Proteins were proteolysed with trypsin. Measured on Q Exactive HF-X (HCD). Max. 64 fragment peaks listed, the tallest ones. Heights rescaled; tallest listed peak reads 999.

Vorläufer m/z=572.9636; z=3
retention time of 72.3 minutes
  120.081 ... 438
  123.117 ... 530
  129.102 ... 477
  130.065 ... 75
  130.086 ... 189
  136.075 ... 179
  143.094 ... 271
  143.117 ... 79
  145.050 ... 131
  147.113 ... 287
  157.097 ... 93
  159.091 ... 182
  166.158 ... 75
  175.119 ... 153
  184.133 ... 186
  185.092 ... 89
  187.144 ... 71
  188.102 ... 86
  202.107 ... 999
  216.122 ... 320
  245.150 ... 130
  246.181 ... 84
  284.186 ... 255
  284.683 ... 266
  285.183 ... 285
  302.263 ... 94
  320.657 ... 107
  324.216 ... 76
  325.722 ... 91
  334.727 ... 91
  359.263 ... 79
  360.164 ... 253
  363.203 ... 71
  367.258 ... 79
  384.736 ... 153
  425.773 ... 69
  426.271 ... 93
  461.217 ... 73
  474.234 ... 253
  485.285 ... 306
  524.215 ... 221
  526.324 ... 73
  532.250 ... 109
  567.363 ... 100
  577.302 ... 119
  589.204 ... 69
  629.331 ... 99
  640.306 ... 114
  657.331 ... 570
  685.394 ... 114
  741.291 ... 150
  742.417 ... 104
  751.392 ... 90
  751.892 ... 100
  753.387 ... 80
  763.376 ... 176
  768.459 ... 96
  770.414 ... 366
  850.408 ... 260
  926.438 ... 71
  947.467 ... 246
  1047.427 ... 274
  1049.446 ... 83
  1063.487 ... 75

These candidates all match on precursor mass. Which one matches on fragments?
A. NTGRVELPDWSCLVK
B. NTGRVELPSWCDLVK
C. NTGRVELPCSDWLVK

B; NTGRVELPSWCDLVK.

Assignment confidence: 99%
Annotation: y1-H2O (129.102); y1-NH3 (130.086); y1 (147.113); immonium W (159.091); a2 (188.102); y2 (246.181); b6-NH3++ (320.657); y3 (359.263); y8++ (474.234); y5 (577.302); int(PSWCD) (589.204); a6 (629.331); b6-NH3 (640.306); b6 (657.331); a7 (742.417); y13++ (751.392); y13++ M+1 (751.892); b7-NH3 (753.387); y6 (763.376); b7 (770.414); y7 (850.408); y8 (947.467)